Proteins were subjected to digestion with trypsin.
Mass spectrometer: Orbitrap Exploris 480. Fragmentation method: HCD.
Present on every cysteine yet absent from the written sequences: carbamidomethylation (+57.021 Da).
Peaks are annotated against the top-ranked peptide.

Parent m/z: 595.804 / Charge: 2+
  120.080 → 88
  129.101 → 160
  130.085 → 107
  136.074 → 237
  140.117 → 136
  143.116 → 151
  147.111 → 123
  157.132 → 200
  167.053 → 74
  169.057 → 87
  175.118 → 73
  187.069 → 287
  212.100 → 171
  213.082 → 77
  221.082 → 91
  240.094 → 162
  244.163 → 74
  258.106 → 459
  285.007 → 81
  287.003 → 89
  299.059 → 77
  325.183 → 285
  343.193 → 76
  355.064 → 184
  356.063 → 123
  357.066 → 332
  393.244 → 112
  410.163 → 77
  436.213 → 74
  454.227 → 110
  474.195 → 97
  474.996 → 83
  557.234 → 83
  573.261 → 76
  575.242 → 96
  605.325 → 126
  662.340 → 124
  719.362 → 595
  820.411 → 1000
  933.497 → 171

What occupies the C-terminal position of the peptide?
Lysine, written K.

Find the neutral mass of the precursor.
(m/z − 1.00728) × 2 = 1189.593 Da.

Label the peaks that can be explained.
120.080 = imm F; 129.101 = y1-H2O; 130.085 = y1-NH3; 147.111 = y1; 169.057 = b2-H2O; 187.069 = b2; 212.100 = internal-GGP; 213.082 = internal-PD; 240.094 = b3-H2O; 258.106 = b3; 343.193 = internal-GAIT; 393.244 = y3; 454.227 = b5-H2O; 605.325 = y5; 662.340 = y6; 719.362 = y7; 820.411 = y8; 933.497 = y9

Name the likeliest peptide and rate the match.
EGAITGGPDFVK
Estimated confidence: very strong
Close rivals: nothing close